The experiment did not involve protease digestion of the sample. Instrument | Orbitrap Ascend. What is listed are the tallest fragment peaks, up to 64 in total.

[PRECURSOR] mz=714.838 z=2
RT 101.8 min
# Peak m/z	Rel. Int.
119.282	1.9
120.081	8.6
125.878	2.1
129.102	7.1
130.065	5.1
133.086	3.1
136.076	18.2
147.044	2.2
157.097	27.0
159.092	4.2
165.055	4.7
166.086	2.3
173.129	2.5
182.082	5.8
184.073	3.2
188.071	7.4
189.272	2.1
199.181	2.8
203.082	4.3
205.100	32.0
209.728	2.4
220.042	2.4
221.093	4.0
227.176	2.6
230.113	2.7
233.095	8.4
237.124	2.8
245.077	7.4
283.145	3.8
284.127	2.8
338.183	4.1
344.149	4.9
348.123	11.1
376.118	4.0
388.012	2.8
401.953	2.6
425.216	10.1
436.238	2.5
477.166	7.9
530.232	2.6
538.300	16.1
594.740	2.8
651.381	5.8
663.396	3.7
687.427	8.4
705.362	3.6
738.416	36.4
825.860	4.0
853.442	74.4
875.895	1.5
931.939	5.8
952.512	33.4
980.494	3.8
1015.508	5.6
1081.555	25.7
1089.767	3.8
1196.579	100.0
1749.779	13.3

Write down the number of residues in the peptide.
Residue count: 12.

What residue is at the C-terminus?
Tyrosine (Y).

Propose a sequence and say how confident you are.
TMDEVDSLLSRY
Probability: 99%

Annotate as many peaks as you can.
136.076,imm(Y)
182.082,y1
199.181,internal LL-CO
205.100,a2
227.176,internal LL
233.095,b2
245.077,internal DE
338.183,y2
344.149,internal DEV
348.123,b3
376.118,internal MDE
425.216,y3
477.166,b4
538.300,y4
651.381,y5
738.416,y6
853.442,y7
952.512,y8
1081.555,y9
1196.579,y10

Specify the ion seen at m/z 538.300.
The ion y4 accounts for m/z 538.300: the last 4 residues (LSRY), charge 1+.